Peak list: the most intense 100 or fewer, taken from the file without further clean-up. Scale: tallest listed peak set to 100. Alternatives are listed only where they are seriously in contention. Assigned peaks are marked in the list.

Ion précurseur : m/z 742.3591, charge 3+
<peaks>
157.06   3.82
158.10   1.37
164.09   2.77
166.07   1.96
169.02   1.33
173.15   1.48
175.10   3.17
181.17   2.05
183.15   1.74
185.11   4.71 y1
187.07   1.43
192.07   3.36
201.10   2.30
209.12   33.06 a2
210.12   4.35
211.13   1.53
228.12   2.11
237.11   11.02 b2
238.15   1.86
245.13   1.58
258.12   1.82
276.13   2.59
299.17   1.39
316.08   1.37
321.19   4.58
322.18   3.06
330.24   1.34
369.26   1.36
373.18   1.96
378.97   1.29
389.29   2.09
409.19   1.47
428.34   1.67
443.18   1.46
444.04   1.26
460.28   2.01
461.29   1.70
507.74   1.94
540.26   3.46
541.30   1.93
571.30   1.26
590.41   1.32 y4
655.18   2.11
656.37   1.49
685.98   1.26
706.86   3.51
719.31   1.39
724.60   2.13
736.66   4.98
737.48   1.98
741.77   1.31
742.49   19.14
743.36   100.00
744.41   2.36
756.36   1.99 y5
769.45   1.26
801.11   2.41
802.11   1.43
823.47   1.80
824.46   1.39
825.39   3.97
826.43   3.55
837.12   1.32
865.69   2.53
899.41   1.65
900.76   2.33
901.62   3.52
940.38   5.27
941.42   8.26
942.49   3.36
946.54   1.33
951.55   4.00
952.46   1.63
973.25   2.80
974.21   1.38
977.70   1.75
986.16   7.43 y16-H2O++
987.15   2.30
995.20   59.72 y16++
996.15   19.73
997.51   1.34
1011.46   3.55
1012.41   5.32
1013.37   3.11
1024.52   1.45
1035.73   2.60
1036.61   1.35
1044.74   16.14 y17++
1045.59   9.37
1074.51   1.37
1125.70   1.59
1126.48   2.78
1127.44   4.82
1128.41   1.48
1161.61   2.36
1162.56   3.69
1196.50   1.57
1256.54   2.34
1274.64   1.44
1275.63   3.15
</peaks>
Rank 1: HVSTAEETVQEEER(+10)EIYR(+10) (firm, 99%)
Modifications: a heavy SILAC label on R14 and a heavy SILAC label on R18
Molecular formula: C80[13C]12H145N19[15N]8O36
Theoretical neutral mass: 2224.0511 Da
Mass error: +2.0 ppm
Share of listed intensity explained: 28%
Bonds covered: 5 of 17
Protein: Sentrin-specific protease 1 (SENP1, Q9P0U3)
Residues: 178-195
Neutral mass: 2224.055 Da
Order not shown by the fragments: S3-E13, E15-Y17

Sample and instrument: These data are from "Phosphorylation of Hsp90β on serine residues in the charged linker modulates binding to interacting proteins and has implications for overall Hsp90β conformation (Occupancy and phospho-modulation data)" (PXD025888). Sample origin: Homo sapiens. The instrument in this experiment was Orbitrap Fusion. Fragment m/z values are accurate only to about 0.5.